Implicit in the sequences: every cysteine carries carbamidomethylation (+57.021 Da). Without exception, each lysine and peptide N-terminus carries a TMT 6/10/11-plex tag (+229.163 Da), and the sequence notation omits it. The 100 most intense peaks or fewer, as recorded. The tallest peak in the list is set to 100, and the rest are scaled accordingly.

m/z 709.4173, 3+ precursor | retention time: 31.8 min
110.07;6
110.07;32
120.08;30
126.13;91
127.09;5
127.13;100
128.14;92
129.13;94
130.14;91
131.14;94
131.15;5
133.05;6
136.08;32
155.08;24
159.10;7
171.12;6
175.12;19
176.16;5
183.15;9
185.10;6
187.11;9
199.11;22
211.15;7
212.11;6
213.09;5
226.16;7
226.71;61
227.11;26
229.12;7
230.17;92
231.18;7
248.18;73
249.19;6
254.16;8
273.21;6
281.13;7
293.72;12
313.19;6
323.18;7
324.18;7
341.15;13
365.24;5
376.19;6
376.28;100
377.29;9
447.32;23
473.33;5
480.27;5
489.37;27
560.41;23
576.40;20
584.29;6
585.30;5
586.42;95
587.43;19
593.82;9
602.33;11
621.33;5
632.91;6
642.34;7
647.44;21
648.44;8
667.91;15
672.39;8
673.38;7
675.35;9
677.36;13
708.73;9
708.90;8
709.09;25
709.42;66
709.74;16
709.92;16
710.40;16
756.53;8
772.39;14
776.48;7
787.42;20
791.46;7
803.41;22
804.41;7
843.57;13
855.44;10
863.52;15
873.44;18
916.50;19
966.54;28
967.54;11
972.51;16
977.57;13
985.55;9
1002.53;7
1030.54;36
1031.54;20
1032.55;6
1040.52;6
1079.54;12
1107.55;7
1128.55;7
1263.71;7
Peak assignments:
126.13 → reporter
127.13 → reporter
128.14 → reporter
129.13 → reporter
130.14 → reporter
131.14 → reporter
131.15 → reporter
230.17 → cleaved tag
231.18 → cleaved tag M+1
254.16 → int. PGV
293.72 → y(3) 2+
376.28 → y(1)
377.29 → y(1) M+1
489.37 → y(2)
586.42 → y(3)
587.43 → y(3) M+1
675.35 → b(5)
709.42 → prec 3+
756.53 → y(5)
803.41 → b(7)
804.41 → b(7) M+1
843.57 → y(6)
916.50 → b(8)
966.54 → b(9)-CH4SO
967.54 → b(9)-CH4SO M+1
1002.53 → a(9)
1030.54 → b(9)
1031.54 → b(9) M+1
1032.55 → b(9) M+2
Sequence: PGM(ox)GSAGLNPGVSGLPLK (prob. 95%)
Chemical formula: C88[13C]8H162N22[15N]2O27S
Precursor error: +15.5 ppm
Share of listed intensity explained: 56%
Order not fixed by the main ion series: P1-S5, A6-G7, P10-V12, G14-L15

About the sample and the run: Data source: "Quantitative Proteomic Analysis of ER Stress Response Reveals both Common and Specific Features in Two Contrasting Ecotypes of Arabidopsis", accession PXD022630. This one is from Arabidopsis thaliana. The protein sample was treated with trypsin for digestion. Which instrument and fragmentation? Q Exactive and HCD.